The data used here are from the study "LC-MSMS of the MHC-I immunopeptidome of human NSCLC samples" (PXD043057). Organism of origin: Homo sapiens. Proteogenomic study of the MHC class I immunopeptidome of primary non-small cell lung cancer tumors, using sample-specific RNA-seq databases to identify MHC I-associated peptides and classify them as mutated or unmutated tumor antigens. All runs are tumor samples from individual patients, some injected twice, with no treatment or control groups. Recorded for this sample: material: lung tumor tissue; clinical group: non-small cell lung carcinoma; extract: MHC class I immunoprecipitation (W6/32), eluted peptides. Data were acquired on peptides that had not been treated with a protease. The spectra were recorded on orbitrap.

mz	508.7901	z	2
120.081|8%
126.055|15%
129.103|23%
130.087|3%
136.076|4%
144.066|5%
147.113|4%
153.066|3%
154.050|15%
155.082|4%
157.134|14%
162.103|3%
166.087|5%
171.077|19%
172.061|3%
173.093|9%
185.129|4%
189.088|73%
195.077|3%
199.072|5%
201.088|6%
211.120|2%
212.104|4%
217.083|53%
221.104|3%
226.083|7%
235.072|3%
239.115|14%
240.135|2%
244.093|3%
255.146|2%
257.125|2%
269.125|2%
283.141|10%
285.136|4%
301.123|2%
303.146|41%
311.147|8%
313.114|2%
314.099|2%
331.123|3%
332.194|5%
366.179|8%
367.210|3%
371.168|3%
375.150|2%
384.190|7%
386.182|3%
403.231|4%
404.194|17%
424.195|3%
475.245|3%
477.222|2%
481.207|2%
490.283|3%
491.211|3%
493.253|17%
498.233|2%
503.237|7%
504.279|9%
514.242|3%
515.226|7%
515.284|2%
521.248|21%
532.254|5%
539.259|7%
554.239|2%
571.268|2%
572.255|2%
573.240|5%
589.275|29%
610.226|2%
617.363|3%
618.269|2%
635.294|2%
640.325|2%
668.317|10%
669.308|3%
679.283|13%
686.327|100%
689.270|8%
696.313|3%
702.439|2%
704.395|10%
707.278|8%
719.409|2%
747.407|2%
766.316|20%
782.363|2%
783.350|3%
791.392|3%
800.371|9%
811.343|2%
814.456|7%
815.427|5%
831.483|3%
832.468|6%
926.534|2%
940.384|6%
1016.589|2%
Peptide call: ALQSITAGQK
Confidence in the match: probable
Next best: none
Mods: none | Elemental formula: C43H77N13O15 | Calculated mass: 1015.5662 Da | Bond coverage: 7 of 9 | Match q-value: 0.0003 | Protein: Lysine-specific demethylase 4A (KDM4A, O75164) | Measured neutral mass: 1015.566 Da | Residues whose order the peaks leave open: A1-L2, G8-Q9
Peak identities: 129.103 is y1-H2O, 130.087 is y1-NH3, 147.113 is y1, 157.134 is a2, 185.129 is b2, 332.194 is y3, 403.231 is y4, 504.279 is y5, 617.363 is y6, 704.395 is y7, 815.427 is y8-NH3
Probably co-isolated: SENPGQTHF, 2+, precursor 508.73. Ions: 166.087 is y1, 217.083 is b2, 303.146 is y2, 331.123 is b3, 404.194 is y3, 532.254 is y4, 589.275 is y5, 686.327 is y6, 800.371 is y7